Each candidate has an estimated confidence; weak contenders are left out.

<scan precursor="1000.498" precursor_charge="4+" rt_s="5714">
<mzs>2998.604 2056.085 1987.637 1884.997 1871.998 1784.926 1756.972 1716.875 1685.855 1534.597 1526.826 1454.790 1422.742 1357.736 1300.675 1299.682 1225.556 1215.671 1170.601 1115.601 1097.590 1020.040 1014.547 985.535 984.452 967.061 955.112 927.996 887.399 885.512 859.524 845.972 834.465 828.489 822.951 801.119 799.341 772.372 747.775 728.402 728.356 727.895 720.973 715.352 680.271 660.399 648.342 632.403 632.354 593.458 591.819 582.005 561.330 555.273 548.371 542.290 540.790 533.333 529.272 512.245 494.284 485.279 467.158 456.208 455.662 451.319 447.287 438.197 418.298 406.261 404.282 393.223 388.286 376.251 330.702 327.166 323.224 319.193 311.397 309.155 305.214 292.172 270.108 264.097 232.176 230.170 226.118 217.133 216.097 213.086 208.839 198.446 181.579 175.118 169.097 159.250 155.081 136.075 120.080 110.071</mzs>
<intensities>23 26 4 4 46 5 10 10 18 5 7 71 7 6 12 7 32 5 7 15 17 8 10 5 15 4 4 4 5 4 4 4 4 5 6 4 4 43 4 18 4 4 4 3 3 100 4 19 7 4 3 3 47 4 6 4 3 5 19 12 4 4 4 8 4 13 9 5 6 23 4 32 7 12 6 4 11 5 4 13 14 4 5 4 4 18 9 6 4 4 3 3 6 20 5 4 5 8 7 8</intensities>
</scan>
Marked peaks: 120.080 imm(F), 175.118 y1, 226.118 int(APG), 270.108 int(PN[+0.9840]G), 305.214 whole tag, 406.261 b1, 512.245 y4-NH3, 529.272 y4, 632.354 b3, 715.352 y5, 772.372 y6, 887.399 y7, 927.996 b14-NH3++, 984.452 y8, 1020.040 b16-NH3++, 1225.556 y11, 1756.972 b13, 1871.998 b14, 2056.085 b16
Top candidate: [+304.2071]-TPELLTSSRPEQLDPSPFSQTSAPGSPN[+0.9840]GWPQER
Reliability: fairly high
Modifications: a TMTpro tag on the N-terminus and deamidation on N28
Elemental formula: C168[13C]7H269N45[15N]2O60
Calculated monoisotopic mass: 3997.9618 Da
Backbone bonds with an ion: 12 of 33
From protein: Tensin-2 (Tns2, Q8CGB6)
Organism: Mus musculus
Neutral mass: 3997.963 Da

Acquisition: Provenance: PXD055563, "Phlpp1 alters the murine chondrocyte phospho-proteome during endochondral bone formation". organism=Mus musculus. The enzyme used for digestion was trypsin. Note that the instrument was Orbitrap Fusion Lumos.